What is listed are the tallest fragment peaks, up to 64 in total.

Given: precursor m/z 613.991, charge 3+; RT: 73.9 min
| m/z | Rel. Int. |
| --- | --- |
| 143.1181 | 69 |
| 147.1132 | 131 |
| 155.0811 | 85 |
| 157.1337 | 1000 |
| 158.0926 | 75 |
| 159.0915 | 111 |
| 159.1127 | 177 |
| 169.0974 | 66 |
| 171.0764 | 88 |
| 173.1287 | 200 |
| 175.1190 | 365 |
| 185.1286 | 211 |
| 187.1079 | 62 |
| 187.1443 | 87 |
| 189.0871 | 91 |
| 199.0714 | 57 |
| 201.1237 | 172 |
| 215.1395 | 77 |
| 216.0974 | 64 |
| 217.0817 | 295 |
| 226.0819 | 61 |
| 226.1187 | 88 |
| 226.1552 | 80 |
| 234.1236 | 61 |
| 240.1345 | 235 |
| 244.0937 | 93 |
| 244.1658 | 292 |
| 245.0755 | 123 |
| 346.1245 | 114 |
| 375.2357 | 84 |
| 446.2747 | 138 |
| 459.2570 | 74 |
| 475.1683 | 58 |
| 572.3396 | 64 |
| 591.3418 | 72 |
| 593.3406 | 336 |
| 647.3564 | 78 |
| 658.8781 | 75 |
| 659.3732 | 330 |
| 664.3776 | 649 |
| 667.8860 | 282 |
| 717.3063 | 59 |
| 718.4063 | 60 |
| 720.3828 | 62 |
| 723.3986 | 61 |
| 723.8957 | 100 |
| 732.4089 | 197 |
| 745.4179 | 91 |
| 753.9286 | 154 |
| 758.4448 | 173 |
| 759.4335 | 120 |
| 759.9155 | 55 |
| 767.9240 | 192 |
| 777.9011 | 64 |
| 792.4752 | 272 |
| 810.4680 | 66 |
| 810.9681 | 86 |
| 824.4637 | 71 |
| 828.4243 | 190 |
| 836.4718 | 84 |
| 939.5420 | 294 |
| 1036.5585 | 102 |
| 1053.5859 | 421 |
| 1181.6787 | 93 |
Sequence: AITDEEKNFKAFASLR
Reliability: 99%
Intensity explained: 58%; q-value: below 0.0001; Protein match: 60S ribosomal protein L13 (RPL13, F6ZX61); Residues whose order the peaks leave open: A1-I2, S14-L15
Peak assignments: 157.1337 -> a2, 664.3776 -> y6, 1053.5859 -> y9, 175.1190 -> y1, 593.3406 -> y5, 217.0817 -> int TD, 939.5420 -> y8, 792.4752 -> y7, 185.1286 -> b2, 173.1287 -> int SL-CO, 828.4243 -> y14²⁺, 201.1237 -> int SL, 446.2747 -> y4, 245.0755 -> int DE, 346.1245 -> int TDE, 1036.5585 -> y9-NH3, 1181.6787 -> y10, 189.0871 -> int TD-CO, 187.1443 -> int IT-CO, 375.2357 -> y3, 647.3564 -> y6-NH3, 215.1395 -> int IT, 158.0926 -> y1-NH3, 591.3418 -> y10²⁺, 777.9011 -> y13²⁺, 720.3828 -> y12²⁺, 475.1683 -> int TDEE, 199.0714 -> int TD-H2O

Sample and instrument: The sample material stems from Equus caballus. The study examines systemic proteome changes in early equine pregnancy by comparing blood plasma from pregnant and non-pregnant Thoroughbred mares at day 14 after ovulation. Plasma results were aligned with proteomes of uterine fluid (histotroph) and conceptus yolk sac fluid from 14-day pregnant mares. The proteins underwent trypsin digestion. The experiment used HCD for fragmentation.